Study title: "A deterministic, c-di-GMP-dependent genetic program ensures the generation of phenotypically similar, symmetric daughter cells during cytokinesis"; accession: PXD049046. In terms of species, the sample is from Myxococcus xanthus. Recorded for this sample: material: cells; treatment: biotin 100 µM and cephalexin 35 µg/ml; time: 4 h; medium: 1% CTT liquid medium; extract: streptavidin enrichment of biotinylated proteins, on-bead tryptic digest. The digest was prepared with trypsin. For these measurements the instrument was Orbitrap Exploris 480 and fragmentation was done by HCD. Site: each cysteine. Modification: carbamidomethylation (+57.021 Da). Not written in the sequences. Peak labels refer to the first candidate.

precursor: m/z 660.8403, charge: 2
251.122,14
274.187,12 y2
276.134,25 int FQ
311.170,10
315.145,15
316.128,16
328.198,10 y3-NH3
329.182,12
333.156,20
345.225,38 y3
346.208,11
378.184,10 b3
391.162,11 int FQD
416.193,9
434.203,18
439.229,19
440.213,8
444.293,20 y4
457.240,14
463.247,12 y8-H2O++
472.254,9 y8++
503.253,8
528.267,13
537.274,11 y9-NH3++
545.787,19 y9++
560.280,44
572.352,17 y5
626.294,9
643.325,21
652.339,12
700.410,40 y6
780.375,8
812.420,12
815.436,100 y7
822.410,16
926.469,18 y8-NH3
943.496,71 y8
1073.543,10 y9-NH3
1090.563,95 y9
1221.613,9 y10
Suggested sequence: VMFQDQQVAVR, very strong, 99%
Modifications: none
Elemental formula: C57H93N17O17S
Monoisotopic mass: 1319.6656 Da
Mass error: +0.3 ppm
Intensity explained: 64%
Bonds covered: 9 of 10
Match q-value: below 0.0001
Residues the ladder does not order: V10-R11